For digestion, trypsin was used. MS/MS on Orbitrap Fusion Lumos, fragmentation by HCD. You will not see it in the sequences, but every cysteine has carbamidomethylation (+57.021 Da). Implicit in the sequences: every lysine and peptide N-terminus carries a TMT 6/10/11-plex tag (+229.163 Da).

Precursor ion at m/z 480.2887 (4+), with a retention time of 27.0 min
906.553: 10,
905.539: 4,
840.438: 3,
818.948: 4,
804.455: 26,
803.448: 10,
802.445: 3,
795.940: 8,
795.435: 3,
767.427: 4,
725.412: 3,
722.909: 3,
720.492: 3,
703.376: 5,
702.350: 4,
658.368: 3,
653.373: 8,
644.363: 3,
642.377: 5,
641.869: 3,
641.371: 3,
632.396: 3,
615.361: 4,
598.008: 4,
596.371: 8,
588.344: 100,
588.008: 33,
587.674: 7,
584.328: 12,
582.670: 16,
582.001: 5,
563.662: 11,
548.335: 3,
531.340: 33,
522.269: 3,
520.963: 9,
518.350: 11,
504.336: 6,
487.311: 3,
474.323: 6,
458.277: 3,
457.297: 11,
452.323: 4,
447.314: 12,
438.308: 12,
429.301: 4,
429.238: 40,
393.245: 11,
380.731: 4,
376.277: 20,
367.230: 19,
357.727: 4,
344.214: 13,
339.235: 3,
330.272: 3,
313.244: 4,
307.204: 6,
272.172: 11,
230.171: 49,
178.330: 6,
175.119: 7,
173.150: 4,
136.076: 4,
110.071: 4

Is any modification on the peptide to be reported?
None.

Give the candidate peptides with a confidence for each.
NLREDGEKAAK
Probability: 99%

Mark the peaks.
230.171 = tag ion; 307.204 = b3++; 344.214 = b1; 376.277 = y1; 429.238 = b5++; 429.301 = a2; 438.308 = y4++; 447.314 = y2; 457.297 = b2; 518.350 = y3; 522.269 = b7++; 531.340 = y6++; 596.371 = b3-NH3; 653.373 = y8++; 722.909 = y9-NH3++; 725.412 = b4-NH3; 840.438 = b5-NH3